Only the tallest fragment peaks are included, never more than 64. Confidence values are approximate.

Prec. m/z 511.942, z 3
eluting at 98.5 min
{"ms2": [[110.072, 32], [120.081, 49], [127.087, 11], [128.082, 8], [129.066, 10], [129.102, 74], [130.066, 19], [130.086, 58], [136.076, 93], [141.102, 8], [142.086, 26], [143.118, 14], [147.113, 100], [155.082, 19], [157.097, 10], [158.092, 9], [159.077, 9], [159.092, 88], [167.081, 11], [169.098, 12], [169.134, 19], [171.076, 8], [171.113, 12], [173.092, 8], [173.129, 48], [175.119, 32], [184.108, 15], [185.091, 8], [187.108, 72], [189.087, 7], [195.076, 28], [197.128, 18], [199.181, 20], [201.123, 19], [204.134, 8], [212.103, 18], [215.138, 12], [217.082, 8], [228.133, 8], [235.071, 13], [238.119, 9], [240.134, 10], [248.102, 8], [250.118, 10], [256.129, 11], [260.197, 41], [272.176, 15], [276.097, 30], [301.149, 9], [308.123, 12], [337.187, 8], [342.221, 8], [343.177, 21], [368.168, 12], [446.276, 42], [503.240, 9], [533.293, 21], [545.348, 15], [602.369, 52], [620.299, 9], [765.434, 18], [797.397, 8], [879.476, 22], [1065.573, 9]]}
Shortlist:
  NPGTVK(cm)NYGVWLK (confidence 75%)
Peak annotations: 127.09 = internal PG-CO, 129.10 = y1-H2O, 130.09 = y1-NH3, 136.08 = imm. Y, 147.11 = y1, 155.08 = internal PG, 157.10 = internal GV, 159.08 = internal GT, 159.09 = imm. W, 173.13 = internal TV-CO, 184.11 = a2, 195.08 = b2-NH3, 201.12 = internal TV, 212.10 = b2, 238.12 = internal PGT-H2O, 256.13 = internal PGT, 260.20 = y2, 301.15 = internal K(cm)N, 343.18 = internal GVW, 446.28 = y3, 533.29 = y8^2, 545.35 = y4, 602.37 = y5, 765.43 = y6, 879.48 = y7, 1065.57 = y8

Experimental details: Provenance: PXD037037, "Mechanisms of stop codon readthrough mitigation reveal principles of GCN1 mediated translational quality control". Organisms in this study: Caenorhabditis elegans and Homo sapiens. Digestion enzyme: trypsin. Tandem mass spectra were obtained on Q Exactive HF by means of HCD fragmentation.